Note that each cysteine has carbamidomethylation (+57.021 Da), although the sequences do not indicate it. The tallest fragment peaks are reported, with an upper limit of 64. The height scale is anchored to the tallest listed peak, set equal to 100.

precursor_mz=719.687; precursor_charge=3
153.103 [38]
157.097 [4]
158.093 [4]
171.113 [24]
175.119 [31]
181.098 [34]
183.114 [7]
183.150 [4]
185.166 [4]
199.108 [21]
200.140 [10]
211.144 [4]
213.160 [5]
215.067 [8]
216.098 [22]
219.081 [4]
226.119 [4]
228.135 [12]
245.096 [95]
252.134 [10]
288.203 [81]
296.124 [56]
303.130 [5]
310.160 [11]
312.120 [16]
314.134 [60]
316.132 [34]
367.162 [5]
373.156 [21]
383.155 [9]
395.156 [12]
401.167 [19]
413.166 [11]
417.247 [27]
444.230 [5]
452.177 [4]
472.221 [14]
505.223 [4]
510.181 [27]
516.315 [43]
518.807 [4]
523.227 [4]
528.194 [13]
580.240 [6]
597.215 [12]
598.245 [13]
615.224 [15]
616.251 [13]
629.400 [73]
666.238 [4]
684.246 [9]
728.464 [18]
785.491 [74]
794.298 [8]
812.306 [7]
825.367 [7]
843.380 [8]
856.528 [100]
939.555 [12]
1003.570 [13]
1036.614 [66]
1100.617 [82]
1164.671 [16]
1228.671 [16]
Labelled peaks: 175.119 [y1 +R], 288.203 [y2 +L], 417.247 [y3 +E], 516.315 [y4 +V], 629.400 [y5 +L], 728.464 [y6 +V], 785.491 [y7 +G], 856.528 [y8 +A], 1003.570 [y9 +M[Oxidation]], 1100.617 [y10 +P], 1228.671 [y12 +GA], 215.067 [b2 +[Formyl]-AD], 312.120 [b3 +P], 413.166 [b4 +T], 528.194 [b5 +D], 615.224 [b6 +S], 158.093 [y1-NH3], 1036.614 [y10-CH4SO], 1164.671 [y12-CH4SO], 395.156 [b4-H2O], 510.181 [b5-H2O], 597.215 [b6-H2O], 684.246 [b7-H2O], 812.306 [b8-H2O], 157.097 [int VG], 171.113 [int PT-CO], 181.098 [int PT-H2O], 185.166 [int VL-CO], 199.108 [int PT], 200.140 [int QV-CO], 213.160 [int VL], 216.098 [int SQ], 219.081 [int M[Oxidation]A], 226.119 [int GAP], 228.135 [int QV], 245.096 [int PM[Oxidation]], 296.124 [int DPT-H2O], 303.130 [int SSQ], 314.134 [int DPT], 316.132 [int APM[Oxidation]], 373.156 [int GAPM[Oxidation]], 401.167 [int PTDS], 472.221 [int PM[Oxidation]AGV]
Proposed sequence: [Formyl]-ADPTDSSQVGAPM[Oxidation]AGVLVELR (fairly high, 90%)
Molecular formula: C90H149N25O34S | Monoisotopic mass: 2156.0419 Da | Intensity explained: 87% | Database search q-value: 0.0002 | Source protein: Pyruvate carboxylase (SMACR_05967, A0A8S8ZUM7) | Location: 1074-1094 | Protein's organism: Sordaria macrospora | Neutral mass: 2156.039 Da | Residues the ladder does not order: A1-D2, S7-V9, G10-A11

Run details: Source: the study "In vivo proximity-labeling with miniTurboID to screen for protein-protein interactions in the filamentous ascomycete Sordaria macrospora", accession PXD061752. Origin (species): Sordaria macrospora. The proteins were cleaved with trypsin. The measurements were made on Q Exactive HF. The software merged each recognised isotope cluster into one peak at charge 1.